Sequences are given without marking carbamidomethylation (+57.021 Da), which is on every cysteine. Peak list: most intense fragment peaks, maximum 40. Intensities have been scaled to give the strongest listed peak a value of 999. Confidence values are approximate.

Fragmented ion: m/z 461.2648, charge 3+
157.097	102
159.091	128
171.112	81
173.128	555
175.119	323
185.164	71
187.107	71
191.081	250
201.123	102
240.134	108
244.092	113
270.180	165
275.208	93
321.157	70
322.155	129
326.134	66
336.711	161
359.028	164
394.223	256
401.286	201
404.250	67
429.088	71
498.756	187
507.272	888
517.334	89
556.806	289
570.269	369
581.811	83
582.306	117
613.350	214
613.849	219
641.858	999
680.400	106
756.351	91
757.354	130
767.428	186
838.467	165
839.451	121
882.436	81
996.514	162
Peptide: VGLVPEDRDIIR 99%
Modifications: none
Elemental formula: C60H104N18O19
Bond coverage: 8 of 11
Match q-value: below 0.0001
Protein match: GTPase Der (der, A0A1Z3N8K0)
Precursor neutral mass: 1380.773 Da
Marked peaks: {"157.097": "b(2)", "171.112": "internal GL", "175.119": "y(1)", "270.180": "b(3)", "336.711": "y(5)^2+", "394.223": "y(6)^2+", "401.286": "y(3)", "498.756": "y(8)-NH3^2+", "507.272": "y(8)^2+", "556.806": "y(9)^2+", "613.350": "y(10)^2+", "613.849": "y(10)^2+ isotope", "641.858": "y(11)^2+", "996.514": "y(8)-NH3"}

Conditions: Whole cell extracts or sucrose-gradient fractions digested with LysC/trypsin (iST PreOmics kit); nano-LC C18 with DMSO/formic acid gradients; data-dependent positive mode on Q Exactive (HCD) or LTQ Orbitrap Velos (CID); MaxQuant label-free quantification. Experimental condition: organism: Bdellovibrio bacteriovorus; material: cells; extract: whole cell extract; method: Q Exactive, HCD, 120 min gradient. The peptides come from proteins digested with trypsin. Spectra were acquired by HCD fragmentation.